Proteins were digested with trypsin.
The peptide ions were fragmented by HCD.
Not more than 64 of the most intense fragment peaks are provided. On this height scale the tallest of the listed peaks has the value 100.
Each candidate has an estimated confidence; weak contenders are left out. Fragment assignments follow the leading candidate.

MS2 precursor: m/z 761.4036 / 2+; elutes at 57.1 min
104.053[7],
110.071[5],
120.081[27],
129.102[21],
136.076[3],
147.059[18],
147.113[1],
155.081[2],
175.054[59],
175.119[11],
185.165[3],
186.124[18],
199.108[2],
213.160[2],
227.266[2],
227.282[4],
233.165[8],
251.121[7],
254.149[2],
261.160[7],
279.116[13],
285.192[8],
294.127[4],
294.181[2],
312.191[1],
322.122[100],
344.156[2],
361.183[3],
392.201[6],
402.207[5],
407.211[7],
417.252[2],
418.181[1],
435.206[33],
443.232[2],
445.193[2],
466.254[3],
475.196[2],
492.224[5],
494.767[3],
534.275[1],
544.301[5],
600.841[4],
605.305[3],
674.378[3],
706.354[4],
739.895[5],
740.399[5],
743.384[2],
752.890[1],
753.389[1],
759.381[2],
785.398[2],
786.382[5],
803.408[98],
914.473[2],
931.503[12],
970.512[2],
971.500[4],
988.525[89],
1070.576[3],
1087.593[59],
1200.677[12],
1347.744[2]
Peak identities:
y1: 175.119
y3: 361.183
y4: 492.224
y5: 605.305
y6: 706.354
y7: 803.408
y7²⁺: 402.207
y8: 931.503
y8²⁺: 466.254
y9: 988.525
y9²⁺: 494.767
y10: 1087.593
y10²⁺: 544.301
y11: 1200.677
y11²⁺: 600.841
y12: 1347.744
y12²⁺: 674.378
b1: 175.054
b2: 322.122
b3: 435.206
b4: 534.275
y3-NH3: 344.156
y4-NH3: 475.196
y7-H2O: 785.398
y7-NH3: 786.382
y8-NH3: 914.473
y9-H2O: 970.512
y9-NH3: 971.500
a1: 147.059
a2: 294.127
a3: 407.211
precursor-NH3²⁺: 752.890
internal-IV-CO: 185.165
internal-GK: 186.124
internal-PT: 199.108
internal-IV: 213.160
internal-FI-CO: 233.165
internal-FI: 261.160
internal-VGK: 285.192
internal-PTI-H2O: 294.181
internal-PTI: 312.191
internal-FIVG: 417.252
internal-PTIM: 443.232
immonium M: 104.053
immonium F: 120.081
precursor-NH3²⁺ 13C: 753.389
Call: [Carbamyl]-MFIVGKPTIMGER (0.90)
Chemical formula: C67H112N18O18S2
Precursor mass error: +5.5 ppm
Intensity explained: 88%
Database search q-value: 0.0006